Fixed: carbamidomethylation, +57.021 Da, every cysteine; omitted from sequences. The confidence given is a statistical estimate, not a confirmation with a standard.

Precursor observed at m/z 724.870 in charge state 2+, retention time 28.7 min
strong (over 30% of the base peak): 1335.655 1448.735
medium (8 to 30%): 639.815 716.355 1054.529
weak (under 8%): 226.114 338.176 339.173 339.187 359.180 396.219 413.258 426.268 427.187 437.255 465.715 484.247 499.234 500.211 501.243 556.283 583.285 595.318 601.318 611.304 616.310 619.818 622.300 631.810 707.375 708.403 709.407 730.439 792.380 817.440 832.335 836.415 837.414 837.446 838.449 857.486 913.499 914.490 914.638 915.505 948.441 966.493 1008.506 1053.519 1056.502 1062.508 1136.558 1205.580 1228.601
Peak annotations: y2 +YR at 338.176, y4 +KE at 595.318, y6 +LE at 837.446, y7 +E at 966.493, y8 +S at 1053.519, y10²⁺ +PQ at 639.815, y11 +G at 1335.655, b4 at 396.219, b10²⁺ at 556.283, b7-H2O at 707.375, b8-H2O at 836.415, b8-NH3 at 837.414, prec-NH3²⁺ at 716.355, prec at 1448.735
Rank 1: IGPQSELEKEYR
P(correct): 99%
Formula: C63H101N17O22 | Explained intensity: 57% | Bonds covered: 7 of 11 | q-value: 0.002 | Protein match: Dual-specificity RNA pseudouridine synthase RluF (CCNA_00898, A0A0H3C4W2) | Protein positions: 147-158 | Species: Caulobacter vibrioides | Precursor neutral mass: 1447.725 Da | Cleavage: one end was not made by the enzyme

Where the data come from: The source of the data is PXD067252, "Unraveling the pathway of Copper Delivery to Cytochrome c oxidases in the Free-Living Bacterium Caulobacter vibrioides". The sample was prepared from Caulobacter vibrioides NA1000. Experimental condition: strain: NA1000; material: whole cells. Proteolysis was carried out with trypsin. Instrument = timsTOF Pro.